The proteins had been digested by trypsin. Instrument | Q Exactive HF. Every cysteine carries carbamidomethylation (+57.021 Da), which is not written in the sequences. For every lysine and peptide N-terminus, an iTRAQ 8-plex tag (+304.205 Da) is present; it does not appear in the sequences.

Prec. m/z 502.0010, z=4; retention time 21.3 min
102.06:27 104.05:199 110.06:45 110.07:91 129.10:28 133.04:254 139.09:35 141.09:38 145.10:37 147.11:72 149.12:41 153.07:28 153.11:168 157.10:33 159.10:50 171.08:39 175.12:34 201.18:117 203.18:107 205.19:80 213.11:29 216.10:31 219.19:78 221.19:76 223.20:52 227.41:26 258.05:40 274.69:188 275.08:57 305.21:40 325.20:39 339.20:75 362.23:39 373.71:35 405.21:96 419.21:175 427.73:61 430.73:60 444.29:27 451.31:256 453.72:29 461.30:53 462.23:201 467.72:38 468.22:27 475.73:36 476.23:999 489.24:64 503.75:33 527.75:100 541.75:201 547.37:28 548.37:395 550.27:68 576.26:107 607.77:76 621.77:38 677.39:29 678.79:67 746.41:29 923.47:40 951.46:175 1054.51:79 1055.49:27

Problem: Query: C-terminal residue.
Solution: K = lysine.

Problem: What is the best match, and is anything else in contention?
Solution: RSECNMCNTPK [0.99]

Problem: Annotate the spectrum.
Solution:
ion	m/z
Imm-E	102.06
Imm-M	104.05
Imm-C(cam)	133.04
int(NT)	216.10
y2²⁺	274.69
int(CN)	275.08
intact tag	305.21
b3²⁺	339.20
b4²⁺	419.21
y1	451.31
b5-NH3²⁺	467.72
b5²⁺	476.23
b6²⁺	541.75
y2	548.37
b7²⁺	621.77
b3	677.39
b8²⁺	678.79
a5	923.47
b5	951.46

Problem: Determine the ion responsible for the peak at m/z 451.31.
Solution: Identity of m/z 451.31: y1 - the last residue (K), charge 1+.

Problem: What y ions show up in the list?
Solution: y1 and y2.